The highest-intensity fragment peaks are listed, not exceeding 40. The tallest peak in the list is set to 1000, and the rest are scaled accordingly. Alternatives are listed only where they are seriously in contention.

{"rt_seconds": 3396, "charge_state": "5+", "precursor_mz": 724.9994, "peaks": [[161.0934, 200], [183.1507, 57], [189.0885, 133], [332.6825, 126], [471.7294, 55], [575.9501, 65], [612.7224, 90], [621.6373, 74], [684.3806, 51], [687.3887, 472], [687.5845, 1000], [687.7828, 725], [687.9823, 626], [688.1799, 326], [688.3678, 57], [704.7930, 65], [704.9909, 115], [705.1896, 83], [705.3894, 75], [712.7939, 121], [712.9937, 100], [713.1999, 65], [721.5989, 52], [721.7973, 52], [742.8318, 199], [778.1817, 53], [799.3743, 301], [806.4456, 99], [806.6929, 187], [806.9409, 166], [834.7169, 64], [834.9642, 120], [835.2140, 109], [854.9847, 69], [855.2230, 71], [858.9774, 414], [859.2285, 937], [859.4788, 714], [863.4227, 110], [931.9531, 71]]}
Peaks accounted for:
* 332.6825 = y5++
* 471.7294 = y7++
* 742.8318 = y11++
* 799.3743 = y12++
* 863.4227 = y13++
* 575.9501 = y13+++
* 931.9531 = y14++
* 621.6373 = y14+++
* 704.7930 = y28^5
* 189.0885 = b2
* 161.0934 = a2
* 721.5989 = prec-NH3^5
* 704.9909 = y28^5 13C
* 705.1896 = y28^5 13C2
* 705.3894 = y28^5 13C3
* 721.7973 = prec-NH3^5 13C
Ranking:
  TSPLNFKKRLFLLTVHKLSYYEYDFERGR [highly likely, 90%]
Monoisotopic mass: 3619.9304 Da; Matched intensity: 21%; Order taken from the database: P3-V15, S19-E22, Y23-D24, F25-R29

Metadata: The material is from Homo sapiens. The protease here was trypsin. Fragmentation used: HCD.